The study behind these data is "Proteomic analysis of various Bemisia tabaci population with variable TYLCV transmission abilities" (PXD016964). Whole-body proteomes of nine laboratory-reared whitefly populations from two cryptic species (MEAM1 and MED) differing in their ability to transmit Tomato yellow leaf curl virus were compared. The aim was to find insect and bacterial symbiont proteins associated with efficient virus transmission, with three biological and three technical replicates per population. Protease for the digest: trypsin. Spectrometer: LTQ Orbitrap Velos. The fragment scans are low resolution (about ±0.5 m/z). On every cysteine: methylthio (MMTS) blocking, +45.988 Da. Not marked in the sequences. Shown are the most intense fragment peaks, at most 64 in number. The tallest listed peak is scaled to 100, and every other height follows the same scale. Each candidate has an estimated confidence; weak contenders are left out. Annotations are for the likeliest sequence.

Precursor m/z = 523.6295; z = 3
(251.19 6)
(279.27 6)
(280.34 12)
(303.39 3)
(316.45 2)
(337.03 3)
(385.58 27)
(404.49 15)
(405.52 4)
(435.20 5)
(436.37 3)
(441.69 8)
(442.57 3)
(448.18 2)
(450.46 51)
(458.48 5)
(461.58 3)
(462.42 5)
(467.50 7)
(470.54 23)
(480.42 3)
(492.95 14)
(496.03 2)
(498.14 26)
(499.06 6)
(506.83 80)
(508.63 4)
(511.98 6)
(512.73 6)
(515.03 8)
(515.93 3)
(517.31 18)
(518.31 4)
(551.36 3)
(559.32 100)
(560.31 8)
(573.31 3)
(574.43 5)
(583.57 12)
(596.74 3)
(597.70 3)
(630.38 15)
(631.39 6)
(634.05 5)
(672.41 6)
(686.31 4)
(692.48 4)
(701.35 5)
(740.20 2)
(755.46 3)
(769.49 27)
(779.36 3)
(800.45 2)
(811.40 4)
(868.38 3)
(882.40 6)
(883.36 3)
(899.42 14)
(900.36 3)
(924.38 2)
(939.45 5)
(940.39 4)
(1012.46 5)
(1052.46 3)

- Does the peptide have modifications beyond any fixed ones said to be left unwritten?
  None.

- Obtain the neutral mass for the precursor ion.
  1567.867 Da [(m/z − 1.00728) × 3].

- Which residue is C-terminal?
  Arginine, i.e. R.

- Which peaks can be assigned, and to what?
  470.54 b8++ | 517.31 y4 | 404.49 y3 | 630.38 y5 | 583.57 b10++ | 631.39 y5 M+1 | 701.35 y6 | 634.05 b11++ | 939.45 b8 | 518.31 y4 M+1 | 405.52 y3 M+1 | 868.38 b7 | 755.46 b6 | 1052.46 b9

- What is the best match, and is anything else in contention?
  1. KYTFSQLAIITQR (near certain)

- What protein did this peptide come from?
  Apolipophorins (BEMITA_LOCUS5570, A0A9P0F084), residues 1143 to 1155 (shared; other genes: 1).

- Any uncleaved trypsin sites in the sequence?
  1 skipped, after K1.

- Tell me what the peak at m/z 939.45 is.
  At m/z 939.45 the ion is b8, which denotes the first 8 residues (KYTFSQLA), charge 1+.